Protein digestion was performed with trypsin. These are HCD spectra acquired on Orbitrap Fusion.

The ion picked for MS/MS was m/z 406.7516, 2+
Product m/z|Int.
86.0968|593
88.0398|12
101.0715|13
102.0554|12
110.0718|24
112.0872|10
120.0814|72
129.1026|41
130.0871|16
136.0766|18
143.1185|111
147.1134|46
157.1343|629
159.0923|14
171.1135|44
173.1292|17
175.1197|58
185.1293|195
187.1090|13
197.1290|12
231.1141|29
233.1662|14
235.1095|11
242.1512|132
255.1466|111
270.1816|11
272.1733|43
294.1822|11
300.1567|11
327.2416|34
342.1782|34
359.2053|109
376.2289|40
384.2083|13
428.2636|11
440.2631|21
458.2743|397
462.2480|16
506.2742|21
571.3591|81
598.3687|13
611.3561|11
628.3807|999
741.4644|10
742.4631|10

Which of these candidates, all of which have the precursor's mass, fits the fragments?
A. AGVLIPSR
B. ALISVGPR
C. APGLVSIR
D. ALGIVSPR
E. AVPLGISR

Final answer: D, ALGIVSPR. Totals of matched b and y ions: 3 for A, 6 for B, 2 for C, 9 for D and 3 for E.

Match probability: 99%
Labelled peaks:
628.38 → y6
157.13 → a2
86.10 → immonium L/I
458.27 → y4
185.13 → b2
242.15 → b3
143.12 → internal LG-CO
255.15 → y2-NH3
359.21 → y3
571.36 → y5
175.12 → y1
171.11 → internal LG
272.17 → y2
342.18 → y3-NH3
440.26 → y4-H2O
187.11 → internal VS
611.36 → y6-NH3
270.18 → internal GIV
112.09 → immonium R-NH3
741.46 → y7